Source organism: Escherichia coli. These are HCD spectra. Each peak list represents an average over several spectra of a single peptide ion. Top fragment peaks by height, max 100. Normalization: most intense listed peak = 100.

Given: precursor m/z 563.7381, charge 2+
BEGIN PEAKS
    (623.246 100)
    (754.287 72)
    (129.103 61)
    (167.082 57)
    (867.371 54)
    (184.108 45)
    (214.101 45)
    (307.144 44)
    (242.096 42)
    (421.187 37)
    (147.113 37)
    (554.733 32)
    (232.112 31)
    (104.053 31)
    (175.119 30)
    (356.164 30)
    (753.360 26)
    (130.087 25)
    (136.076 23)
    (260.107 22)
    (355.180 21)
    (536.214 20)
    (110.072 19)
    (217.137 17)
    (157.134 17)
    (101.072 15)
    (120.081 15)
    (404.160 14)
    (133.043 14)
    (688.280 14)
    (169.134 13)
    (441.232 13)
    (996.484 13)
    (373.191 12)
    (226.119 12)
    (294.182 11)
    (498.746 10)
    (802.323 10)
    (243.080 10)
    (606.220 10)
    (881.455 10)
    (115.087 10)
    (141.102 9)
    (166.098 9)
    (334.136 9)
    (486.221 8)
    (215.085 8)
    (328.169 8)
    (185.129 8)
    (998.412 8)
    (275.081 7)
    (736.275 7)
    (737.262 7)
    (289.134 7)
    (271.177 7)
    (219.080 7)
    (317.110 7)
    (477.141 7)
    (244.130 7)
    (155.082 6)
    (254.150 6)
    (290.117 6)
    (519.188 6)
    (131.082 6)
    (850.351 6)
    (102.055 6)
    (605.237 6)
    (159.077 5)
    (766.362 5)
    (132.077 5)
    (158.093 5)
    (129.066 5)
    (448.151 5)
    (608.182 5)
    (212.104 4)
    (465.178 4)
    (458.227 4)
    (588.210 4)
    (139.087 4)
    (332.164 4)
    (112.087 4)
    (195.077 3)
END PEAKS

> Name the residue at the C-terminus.
That is lysine (K).

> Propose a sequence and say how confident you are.
1) QMLMSDNC(cam)K (99%)

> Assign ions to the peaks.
{"147.11": "y1", "307.14": "y2", "421.19": "y3", "536.21": "y4", "623.25": "y5", "754.29": "y6", "867.37": "y7", "998.41": "y8", "260.11": "b2", "373.19": "b3", "129.10": "y1-H2O", "130.09": "y1-NH3", "289.13": "y2-H2O", "290.12": "y2-NH3", "404.16": "y3-NH3", "519.19": "y4-NH3", "605.24": "y5-H2O", "606.22": "y5-NH3", "736.28": "y6-H2O", "737.26": "y6-NH3", "850.35": "y7-NH3", "242.10": "b2-H2O", "243.08": "b2-NH3", "355.18": "b3-H2O", "356.16": "b3-NH3", "486.22": "b4-H2O", "688.28": "b6-H2O", "802.32": "b7-H2O", "101.07": "a1", "232.11": "a2", "554.73": "precursor-H2O²⁺", "219.08": "internal MS", "275.08": "internal NC(cam)", "317.11": "internal SDN", "332.16": "internal LMS", "448.15": "internal MSDN", "477.14": "internal SDNC(cam)", "104.05": "M immonium", "133.04": "C(cam) immonium"}

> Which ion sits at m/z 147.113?
m/z 147.113 corresponds to y1, i.e. the last residue (K), charge 1+.

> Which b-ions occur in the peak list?
b2 and b3.